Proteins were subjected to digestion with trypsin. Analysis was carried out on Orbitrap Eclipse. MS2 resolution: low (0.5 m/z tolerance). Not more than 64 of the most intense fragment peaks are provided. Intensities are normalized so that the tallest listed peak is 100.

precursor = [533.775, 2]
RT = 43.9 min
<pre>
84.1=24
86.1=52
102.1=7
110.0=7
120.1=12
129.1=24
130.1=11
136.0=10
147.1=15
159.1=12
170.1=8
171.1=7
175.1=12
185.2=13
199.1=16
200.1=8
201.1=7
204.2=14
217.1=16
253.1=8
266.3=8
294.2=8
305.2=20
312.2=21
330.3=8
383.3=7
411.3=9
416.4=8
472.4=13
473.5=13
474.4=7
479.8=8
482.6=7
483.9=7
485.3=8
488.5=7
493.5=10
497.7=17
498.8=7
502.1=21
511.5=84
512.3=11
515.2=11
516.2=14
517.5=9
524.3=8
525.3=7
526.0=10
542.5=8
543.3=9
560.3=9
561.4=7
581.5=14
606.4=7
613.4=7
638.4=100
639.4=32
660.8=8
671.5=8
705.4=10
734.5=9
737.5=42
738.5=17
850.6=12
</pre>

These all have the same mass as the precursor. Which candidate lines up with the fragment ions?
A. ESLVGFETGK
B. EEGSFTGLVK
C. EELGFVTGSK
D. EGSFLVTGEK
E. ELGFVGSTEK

ESLVGFETGK, listed as A.

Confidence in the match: confident
Assigned peaks:
86.1 → immonium L/I
102.1 → a1+
120.1 → immonium F
129.1 → y1-H2O+
147.1 → y1+
199.1 → b2-H2O+
204.2 → y2+
217.1 → b2+
305.2 → y3+
312.2 → b3-H2O+
330.3 → b3+
411.3 → b4-H2O+
581.5 → y5+
638.4 → y6+
639.4 → y6+ iso1
737.5 → y7+
738.5 → y7+ iso1
850.6 → y8+